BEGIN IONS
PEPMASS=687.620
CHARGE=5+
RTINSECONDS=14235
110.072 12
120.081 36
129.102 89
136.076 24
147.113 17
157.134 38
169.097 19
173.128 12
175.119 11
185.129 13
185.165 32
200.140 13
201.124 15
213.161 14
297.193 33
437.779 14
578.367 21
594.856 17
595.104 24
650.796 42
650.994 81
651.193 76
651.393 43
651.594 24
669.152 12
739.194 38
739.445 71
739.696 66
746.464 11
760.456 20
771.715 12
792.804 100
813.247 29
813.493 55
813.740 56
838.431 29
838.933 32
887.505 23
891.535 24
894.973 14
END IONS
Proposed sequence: ALPAKPALPAKPSLLVPVGPRPPRGPLAELPSAR (60%) / other (40%)
Precursor neutral mass: 3433.064 Da
Peak labels: 792.804: y23+++, 650.994: y32^5 13C, 651.193: y32^5 13C2, 651.393: y32^5 13C3, 650.796: y32^5, 157.134: a2, 891.535: y26+++, 578.367: b6, 760.456: y22+++, 185.129: b2, 175.119: y1

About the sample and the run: Sample origin: Homo sapiens. Recorded for this sample: strain: HCC1143; material: cells; extract: HLA class I bound peptides (immunoprecipitation); method: Q Exactive. MS/MS fragmentation: HCD.